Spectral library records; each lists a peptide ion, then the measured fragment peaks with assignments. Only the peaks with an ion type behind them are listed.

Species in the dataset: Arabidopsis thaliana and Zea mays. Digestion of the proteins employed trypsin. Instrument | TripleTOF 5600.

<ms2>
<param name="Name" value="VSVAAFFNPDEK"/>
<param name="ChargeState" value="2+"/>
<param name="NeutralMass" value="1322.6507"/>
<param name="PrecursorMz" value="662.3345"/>
<mz_array>159.109 187.107 329.182 470.234 488.249 602.277 749.370 896.396 967.471 1021.473 1038.476 1224.627</mz_array>
<intensity_array>196 196 196 196 625 196 500 607 279 131 999 261</intensity_array>
<label>"a2" "b2" "SVAA internal" "y4-H2O" "y4" "y5" "y6" "y7" "y8" "y9-NH3" "y9" "y11"</label>
</ms2>
Reliability: near certain, 99%

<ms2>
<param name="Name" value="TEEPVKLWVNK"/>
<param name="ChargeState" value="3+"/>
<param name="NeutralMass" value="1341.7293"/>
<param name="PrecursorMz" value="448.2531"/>
<mz_array>129.106 147.118 169.136 197.132 203.107 213.087 231.102 241.084 244.132 259.098 261.158 325.230 360.145 360.228 527.337 546.307 556.258 624.388 659.389 787.481 886.543 966.603 983.612 1094.649 1112.631 1223.670 1241.704</mz_array>
<intensity_array>171 62 53 48 503 89 680 48 51 56 257 73 120 147 94 398 36 39 237 68 94 57 746 999 196 104 137</intensity_array>
<label>"y1-H2O" "y1" "PV-CO internal" "PV internal" "a2" "b2-H2O" "b2" "EE-H2O internal" "y2-NH3" "EE internal" "y2" "PVK internal" "b3" "y3" "VKLW internal" "y4" "b5" "PVKLW internal" "y5" "y6" "y7" "y8-NH3" "y8" "y9-H2O" "y9" "y10-H2O" "y10"</label>
</ms2>
Reliability: near certain, 99%

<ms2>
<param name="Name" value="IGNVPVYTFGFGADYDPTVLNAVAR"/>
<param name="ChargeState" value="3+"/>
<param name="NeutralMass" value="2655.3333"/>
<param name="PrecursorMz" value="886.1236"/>
<mz_array>120.082 136.077 171.114 175.123 197.129 246.164 262.122 285.161 299.174 333.158 345.228 356.232 384.220 391.167 394.132 411.267 416.264 470.779 530.302 643.398 665.343 742.473 843.508 922.538 923.558 940.563 1048.579 1055.588 1218.622 1333.641</mz_array>
<intensity_array>61 130 53 65 61 53 48 261 71 47 61 188 70 53 53 42 61 73 184 236 46 294 176 98 61 999 45 179 53 49</intensity_array>
<label>"immonium F" "immonium Y" "b2" "y1" "VP internal" "y2" "GFG internal" "b3" "LNA internal" "GFGA internal" "y3" "a4" "b4" "FGAD internal" "DYD internal" "PTVL internal" "y4" "y9++" "y5" "y6" "PVYTFG internal" "y7" "y8" "y9-H2O" "y9-NH3" "y9" "b10" "y10" "y11" "y12"</label>
</ms2>
Reliability: near certain, 99%

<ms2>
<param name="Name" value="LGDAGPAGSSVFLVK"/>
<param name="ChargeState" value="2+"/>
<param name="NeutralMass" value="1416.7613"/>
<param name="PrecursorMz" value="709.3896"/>
<mz_array>246.188 286.135 301.116 329.188 357.172 359.262 386.206 414.203 502.811 506.341 511.251 531.306 692.446 779.474 836.472 907.528 1004.567 1059.506 1061.614 1304.696 1417.758</mz_array>
<intensity_array>341 814 445 547 400 200 249 293 298 346 160 244 152 249 999 643 293 200 697 208 643</intensity_array>
<label>"y2" "b3" "GDAG internal" "a4" "b4" "y3" "a5" "b5" "y10++" "y4" "b6" "y11++" "y6" "y7" "y8" "y9" "y10" "b12" "y11" "y14" "prec"</label>
</ms2>
Reliability: near certain, 99%

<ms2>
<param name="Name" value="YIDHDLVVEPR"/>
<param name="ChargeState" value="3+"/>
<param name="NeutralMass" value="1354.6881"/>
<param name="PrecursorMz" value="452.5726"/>
<mz_array>249.162 272.174 277.160 401.224 500.283 540.292 599.364 644.281 712.425 729.359 757.349 827.449 828.443 856.414</mz_array>
<intensity_array>412 999 134 530 881 295 471 648 193 295 648 236 355 354</intensity_array>
<label>"a2" "y2" "b2" "y3" "y4" "y9++" "y5" "b5" "y6" "a6" "b6" "y7" "a7" "b7"</label>
</ms2>
Reliability: near certain, 99%